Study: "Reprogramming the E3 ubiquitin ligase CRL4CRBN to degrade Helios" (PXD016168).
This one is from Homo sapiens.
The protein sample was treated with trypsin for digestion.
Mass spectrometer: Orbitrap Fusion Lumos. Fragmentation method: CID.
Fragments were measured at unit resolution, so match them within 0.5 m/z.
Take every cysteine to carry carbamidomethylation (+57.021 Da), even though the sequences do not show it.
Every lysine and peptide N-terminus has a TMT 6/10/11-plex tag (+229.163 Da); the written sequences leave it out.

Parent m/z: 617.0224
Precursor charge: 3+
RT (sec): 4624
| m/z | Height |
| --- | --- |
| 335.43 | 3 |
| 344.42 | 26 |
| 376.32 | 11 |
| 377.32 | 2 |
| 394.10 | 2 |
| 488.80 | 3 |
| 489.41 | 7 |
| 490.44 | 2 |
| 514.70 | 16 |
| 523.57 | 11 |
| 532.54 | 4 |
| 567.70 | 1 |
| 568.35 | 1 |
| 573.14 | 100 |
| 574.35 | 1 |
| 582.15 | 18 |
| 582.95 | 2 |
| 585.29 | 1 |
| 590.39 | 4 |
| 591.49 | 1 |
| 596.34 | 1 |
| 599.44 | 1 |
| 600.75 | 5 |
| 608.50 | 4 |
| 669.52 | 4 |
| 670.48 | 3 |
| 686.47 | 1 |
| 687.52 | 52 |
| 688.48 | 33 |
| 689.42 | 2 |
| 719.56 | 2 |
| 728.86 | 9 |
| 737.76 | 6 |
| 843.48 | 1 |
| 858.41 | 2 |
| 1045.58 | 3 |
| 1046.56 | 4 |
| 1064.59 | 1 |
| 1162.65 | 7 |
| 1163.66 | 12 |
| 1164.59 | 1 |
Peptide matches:
1. IM(ox)QQETSVPTLK, 99%
Modifications: oxidation on M2; Calculated mass: 1848.0432 Da; Mass error: +1.2 ppm; Intensity explained: 72%; Cleavages seen: 5 of 11; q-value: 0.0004; From protein: FMR1-interacting protein NUFIP2 (NUFIP2, Q7Z417); Protein positions: 244-255; Species: Homo sapiens; Neutral mass: 1848.045 Da; Order not fixed by the main ion series: I1-T6, P9-T10
Peak identities: [(344.42, "y4^2"), (376.32, "y1"), (377.32, "y1+i"), (394.10, "y5^2"), (488.80, "b6^2"), (489.41, "y2"), (523.57, "b7-H2O^2"), (532.54, "b7^2"), (573.14, "b8-H2O^2"), (582.15, "b8^2"), (669.52, "y4-H2O"), (687.52, "y4"), (728.86, "b11-H2O^2 or b11-NH3^2"), (858.41, "b5-NH3"), (1045.58, "b7-H2O"), (1046.56, "b7-NH3"), (1162.65, "b8")]